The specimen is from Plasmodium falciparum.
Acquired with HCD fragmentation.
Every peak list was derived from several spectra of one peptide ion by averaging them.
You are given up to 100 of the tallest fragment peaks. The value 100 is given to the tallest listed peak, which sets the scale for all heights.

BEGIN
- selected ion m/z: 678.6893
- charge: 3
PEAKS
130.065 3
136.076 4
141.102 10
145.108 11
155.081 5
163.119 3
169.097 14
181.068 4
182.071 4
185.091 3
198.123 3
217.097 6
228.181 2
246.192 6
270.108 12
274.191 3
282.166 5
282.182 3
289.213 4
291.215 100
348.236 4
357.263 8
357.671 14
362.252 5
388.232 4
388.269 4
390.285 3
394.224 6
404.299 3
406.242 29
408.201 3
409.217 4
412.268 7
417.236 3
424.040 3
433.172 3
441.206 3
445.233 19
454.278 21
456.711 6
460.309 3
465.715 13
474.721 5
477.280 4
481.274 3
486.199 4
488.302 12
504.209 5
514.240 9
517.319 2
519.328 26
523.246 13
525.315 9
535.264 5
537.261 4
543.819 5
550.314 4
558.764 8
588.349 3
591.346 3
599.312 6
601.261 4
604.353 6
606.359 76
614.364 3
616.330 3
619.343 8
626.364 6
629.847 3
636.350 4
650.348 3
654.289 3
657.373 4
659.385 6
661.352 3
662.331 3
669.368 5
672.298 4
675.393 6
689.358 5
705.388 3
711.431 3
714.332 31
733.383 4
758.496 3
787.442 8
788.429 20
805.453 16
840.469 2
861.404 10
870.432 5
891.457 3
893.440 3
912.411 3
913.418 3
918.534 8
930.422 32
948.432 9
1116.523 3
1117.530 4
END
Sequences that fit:
1. (itraq4)-HYPGDFSPALQASLDK(itraq4) - 0.99
Molecular formula: C87[13C]6H140N22[15N]2O27
Calculated monoisotopic mass: 2033.0462 Da
Explained intensity: 68%
Bonds covered: 13 of 15
Residues the ladder does not order: P3-G4, Q11-A12
Identified fragments: 291.215 -> y1 | 406.242 -> y2 | 519.328 -> y3 | 606.359 -> y4 | 805.453 -> y6 | 918.534 -> y7 | 543.819 -> y9 2+ | 282.166 -> b1 | 445.233 -> b2 | 599.312 -> b4 | 714.332 -> b5 | 357.671 -> b5 2+ | 861.404 -> b6 | 948.432 -> b7 | 474.721 -> b7 2+ | 523.246 -> b8 2+ | 1116.523 -> b9 | 558.764 -> b9 2+ | 274.191 -> y1-NH3 | 388.232 -> y2-H2O | 588.349 -> y4-H2O | 659.385 -> y5-H2O | 787.442 -> y6-H2O | 788.429 -> y6-NH3 | 394.224 -> y6-H2O 2+ | 930.422 -> b7-H2O | 465.715 -> b7-H2O 2+ | 514.240 -> b8-H2O 2+ | 417.236 -> a2 | 141.102 -> internal PA-CO | 155.081 -> internal PG | 169.097 -> internal PA | 185.091 -> internal SP | 270.108 -> internal PGD | 282.182 -> internal PAL | 433.172 -> internal YPGD | 481.274 -> internal PALQA | 504.209 -> internal PGDFS | 601.261 -> internal PGDFSP | 136.076 -> imm(Y) | 145.108 -> tag ion